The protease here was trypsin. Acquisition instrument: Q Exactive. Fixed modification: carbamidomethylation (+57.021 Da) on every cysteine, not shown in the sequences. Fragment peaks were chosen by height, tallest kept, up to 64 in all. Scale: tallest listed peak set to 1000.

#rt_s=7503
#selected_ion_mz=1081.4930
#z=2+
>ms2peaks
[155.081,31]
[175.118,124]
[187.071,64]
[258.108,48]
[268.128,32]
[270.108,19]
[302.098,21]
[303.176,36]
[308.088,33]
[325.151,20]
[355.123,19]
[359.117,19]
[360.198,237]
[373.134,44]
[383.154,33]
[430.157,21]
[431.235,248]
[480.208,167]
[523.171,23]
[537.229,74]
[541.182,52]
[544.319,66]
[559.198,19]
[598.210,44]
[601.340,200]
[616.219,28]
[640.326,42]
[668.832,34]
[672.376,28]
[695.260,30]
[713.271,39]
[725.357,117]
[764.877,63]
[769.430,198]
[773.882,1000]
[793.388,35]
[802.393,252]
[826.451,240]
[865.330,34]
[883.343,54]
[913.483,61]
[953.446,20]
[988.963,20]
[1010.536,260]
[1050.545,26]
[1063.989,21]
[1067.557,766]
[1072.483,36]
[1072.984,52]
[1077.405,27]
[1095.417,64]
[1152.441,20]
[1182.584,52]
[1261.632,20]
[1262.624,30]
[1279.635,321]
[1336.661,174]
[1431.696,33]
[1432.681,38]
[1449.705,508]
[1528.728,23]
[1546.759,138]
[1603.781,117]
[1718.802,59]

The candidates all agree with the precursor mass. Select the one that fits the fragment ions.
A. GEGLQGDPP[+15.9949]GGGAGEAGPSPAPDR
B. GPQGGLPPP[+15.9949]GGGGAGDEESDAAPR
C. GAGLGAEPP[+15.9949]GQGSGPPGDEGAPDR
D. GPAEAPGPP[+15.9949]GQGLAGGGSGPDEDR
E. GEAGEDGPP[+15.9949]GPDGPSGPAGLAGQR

Selected: E, GEAGEDGPP[+15.9949]GPDGPSGPAGLAGQR.

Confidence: 90%
Peaks accounted for: 155.081 internal GP, 175.118 y1, 187.071 b2, 258.108 b3, 268.128 internal GPP[+15.9949], 270.108 internal DGP, 302.098 internal GED, 303.176 y2, 325.151 internal GPP[+15.9949]G, 359.117 internal GEDG, 360.198 y3, 373.134 internal AGED, 383.154 internal DGPP[+15.9949], 431.235 y4, 480.208 internal PP[+15.9949]GPD, 537.229 internal PP[+15.9949]GPDG, 541.182 b6-H2O, 544.319 y5, 559.198 b6, 598.210 b7-H2O, 601.340 y6, 616.219 b7, 640.326 y14^2, 668.832 y15^2, 672.376 y7, 695.260 b8-H2O, 713.271 b8, 725.357 y16^2, 764.877 y17-H2O^2, 769.430 y8, 773.882 y17^2, 793.388 y18-H2O^2, 802.393 y18^2, 826.451 y9, 865.330 b10-H2O, 883.343 b10, 913.483 y10, 1010.536 y11, 1067.557 y12, 1072.483 precursor-H2O^2, 1072.984 precursor-NH3^2, 1077.405 b12-H2O, 1095.417 b12, 1152.441 b13, 1182.584 y13, 1261.632 y14-H2O, 1279.635 y14, 1336.661 y15, 1431.696 y16-H2O, 1432.681 y16-NH3, 1449.705 y16, 1546.759 y17, 1603.781 y18, 1718.802 y19